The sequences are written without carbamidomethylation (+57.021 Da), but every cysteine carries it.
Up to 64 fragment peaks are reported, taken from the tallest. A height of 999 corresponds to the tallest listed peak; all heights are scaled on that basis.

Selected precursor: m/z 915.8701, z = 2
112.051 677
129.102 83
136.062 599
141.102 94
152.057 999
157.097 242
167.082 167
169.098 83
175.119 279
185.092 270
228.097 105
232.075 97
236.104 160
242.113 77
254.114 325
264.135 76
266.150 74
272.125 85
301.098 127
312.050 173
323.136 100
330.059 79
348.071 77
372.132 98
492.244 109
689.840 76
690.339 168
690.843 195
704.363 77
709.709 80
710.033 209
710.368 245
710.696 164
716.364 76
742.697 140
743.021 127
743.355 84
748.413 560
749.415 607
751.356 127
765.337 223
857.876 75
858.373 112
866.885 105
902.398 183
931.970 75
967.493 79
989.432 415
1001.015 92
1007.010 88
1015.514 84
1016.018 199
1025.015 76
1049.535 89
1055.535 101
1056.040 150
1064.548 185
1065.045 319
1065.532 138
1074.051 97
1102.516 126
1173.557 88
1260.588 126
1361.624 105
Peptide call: CAS[Phospho]ATSAISHGSESTER
Estimated probability: 95%
Chemical formula: C67H112N23O33PS
Calculated monoisotopic mass: 1829.7251 Da
Precursor error: +0.3 ppm
Explained intensity: 19%
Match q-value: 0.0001
Organism: Neurospora crassa
Order not fixed by the main ion series: C1-A2, S3-A4, G11-E13, S14-E16
Matched peaks: y1 at 175.119; b2 at 232.075; b3-H3PO4 at 301.098; b4-H3PO4 at 372.132; y4 at 492.244; y15-H3PO4++ at 751.356; y7 at 765.337; prec-H3PO4++ at 866.885; y8 at 902.398; y9 at 989.432; y10 at 1102.516; y11 at 1173.557; y12 at 1260.588; y13 at 1361.624

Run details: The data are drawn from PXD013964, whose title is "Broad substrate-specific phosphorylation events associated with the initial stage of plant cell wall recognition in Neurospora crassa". Biological source: Neurospora crassa. Protease: trypsin. Source instrument: Q Exactive.